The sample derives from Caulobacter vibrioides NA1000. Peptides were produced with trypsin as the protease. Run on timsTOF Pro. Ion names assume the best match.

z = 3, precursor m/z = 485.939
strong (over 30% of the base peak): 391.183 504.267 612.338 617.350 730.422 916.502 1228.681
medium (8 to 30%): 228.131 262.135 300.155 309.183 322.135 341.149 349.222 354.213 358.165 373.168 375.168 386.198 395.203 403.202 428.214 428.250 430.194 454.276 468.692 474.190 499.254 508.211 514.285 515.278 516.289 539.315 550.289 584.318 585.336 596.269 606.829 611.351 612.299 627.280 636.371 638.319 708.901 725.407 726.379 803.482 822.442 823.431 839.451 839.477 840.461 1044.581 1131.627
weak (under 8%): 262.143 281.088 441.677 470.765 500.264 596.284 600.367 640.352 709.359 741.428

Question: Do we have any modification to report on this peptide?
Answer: None to report.

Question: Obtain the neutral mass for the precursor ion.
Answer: (m/z − 1.00728) × 3 = 1454.795 Da.

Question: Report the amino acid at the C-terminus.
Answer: K (lysine).

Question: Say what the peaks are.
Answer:
  262.143 y2
  391.183 y3
  504.267 y4
  617.350 y5
  309.183 y5^2+
  730.422 y6
  916.502 y8
  1044.581 y9
  1131.627 y10
  1228.681 y11
  228.131 b2
  726.379 b7
  839.451 b8
  373.168 y3-H2O
  514.285 y9-NH3^2+
  638.319 b6-NH3
  709.359 b7-NH3
  822.442 b8-NH3
  300.155 int(DAL)
  428.214 int(PSKD)
  428.250 int(KDAL)
  499.254 int(PSKDA)
  612.338 int(PSKDAL)

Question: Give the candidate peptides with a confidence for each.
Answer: LNPSKDALIIEDK, probability 0.99